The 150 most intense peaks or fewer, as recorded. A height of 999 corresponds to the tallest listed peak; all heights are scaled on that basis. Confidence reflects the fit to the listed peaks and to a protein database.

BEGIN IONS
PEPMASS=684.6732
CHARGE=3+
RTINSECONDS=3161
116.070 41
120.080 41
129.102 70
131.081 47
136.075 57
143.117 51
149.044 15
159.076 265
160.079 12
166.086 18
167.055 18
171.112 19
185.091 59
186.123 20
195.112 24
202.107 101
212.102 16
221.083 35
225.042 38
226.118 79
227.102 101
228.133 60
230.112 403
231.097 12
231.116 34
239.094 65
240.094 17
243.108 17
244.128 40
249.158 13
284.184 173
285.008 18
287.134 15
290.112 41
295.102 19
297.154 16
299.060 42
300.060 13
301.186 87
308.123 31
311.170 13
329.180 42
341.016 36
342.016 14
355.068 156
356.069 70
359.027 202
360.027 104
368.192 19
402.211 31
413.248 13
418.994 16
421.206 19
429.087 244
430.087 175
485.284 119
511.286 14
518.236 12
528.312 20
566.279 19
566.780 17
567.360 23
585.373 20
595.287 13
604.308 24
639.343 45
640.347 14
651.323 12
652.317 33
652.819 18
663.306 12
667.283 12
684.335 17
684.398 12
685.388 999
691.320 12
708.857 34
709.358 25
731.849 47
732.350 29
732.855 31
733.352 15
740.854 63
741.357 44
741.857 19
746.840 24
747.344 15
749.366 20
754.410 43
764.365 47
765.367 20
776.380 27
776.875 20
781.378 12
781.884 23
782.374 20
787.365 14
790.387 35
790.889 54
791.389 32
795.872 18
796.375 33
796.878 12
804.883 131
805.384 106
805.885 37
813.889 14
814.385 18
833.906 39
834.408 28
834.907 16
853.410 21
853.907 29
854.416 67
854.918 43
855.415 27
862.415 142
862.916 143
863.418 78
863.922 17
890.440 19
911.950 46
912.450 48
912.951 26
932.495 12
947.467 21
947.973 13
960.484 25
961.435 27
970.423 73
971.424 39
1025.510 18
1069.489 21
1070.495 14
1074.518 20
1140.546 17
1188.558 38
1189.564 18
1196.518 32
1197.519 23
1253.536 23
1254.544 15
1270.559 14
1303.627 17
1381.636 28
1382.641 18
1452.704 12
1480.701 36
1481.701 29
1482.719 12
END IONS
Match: TGAVGSYIYDRDPEGKVQP
Estimated confidence: near certain
Alternatives: n/a
Modified residues: none
Matched intensity: 34%
Bonds covered: 11 of 18
From protein: Cysteine-rich protein 2 (CRIP2, P52943)
Protein positions: 190-208
Taxon: Homo sapiens
Neutral mass: 2050.998 Da
Order taken from the database: T1-G2, Y9-D12, P13-E14, G15-V17
Assignments: y(1) at 116.07, a(2) at 131.08, Imm-Y at 136.08, b(2) at 159.08, b(2) iso1 at 160.08, b(3)-H2O at 212.10, y(2)-H2O at 226.12, y(2)-NH3 at 227.10, internal GAV at 228.13, b(3) at 230.11, b(3) iso1 at 231.12, y(2) at 244.13, internal GSY-H2O at 290.11, a(4) at 301.19, internal GSY at 308.12, b(4)-H2O at 311.17, b(4) at 329.18, b(5)-H2O at 368.19, internal GKVQ at 413.25, internal GSYI at 421.21, y(5)-NH3 at 511.29, y(5) at 528.31, y(6)-H2O at 639.34, y(6)-H2O iso1 at 640.35, y(11) 2+ at 652.32, y(11) 2+ iso1 at 652.82, y(12) 2+ at 708.86, y(12) 2+ iso1 at 709.36, y(7) at 754.41, y(13)-H2O 2+ at 781.38, y(13) 2+ at 790.39, y(13) 2+ iso1 at 790.89, y(13) 2+ iso2 at 791.39, y(14) 2+ at 833.91, y(14) 2+ iso1 at 834.41, y(14) 2+ iso2 at 834.91, y(15)-H2O 2+ at 853.41, y(15)-NH3 2+ at 853.91, y(15) 2+ at 862.42, y(15) 2+ iso1 at 862.92, y(15) 2+ iso2 at 863.42, y(15) 2+ iso3 at 863.92, y(16) 2+ at 911.95, y(16) 2+ iso1 at 912.45, y(16) 2+ iso2 at 912.95, y(17) 2+ at 947.47, y(17) 2+ iso1 at 947.97, y(11) at 1303.63

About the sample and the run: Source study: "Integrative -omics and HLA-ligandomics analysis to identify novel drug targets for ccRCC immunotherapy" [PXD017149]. The sample was taken from Homo sapiens. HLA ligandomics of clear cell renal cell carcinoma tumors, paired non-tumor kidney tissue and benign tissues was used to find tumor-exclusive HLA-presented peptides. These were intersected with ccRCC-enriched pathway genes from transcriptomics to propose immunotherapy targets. Conditions of this sample: material: tumor tissue; clinical group: clear cell renal cell carcinoma; extract: HLA class II peptides (Tü39 and L243 immunoprecipitation). Peptides analyzed as is, no protease digest. The mass spectrometer used was LTQ Orbitrap, with HCD as the fragmentation method.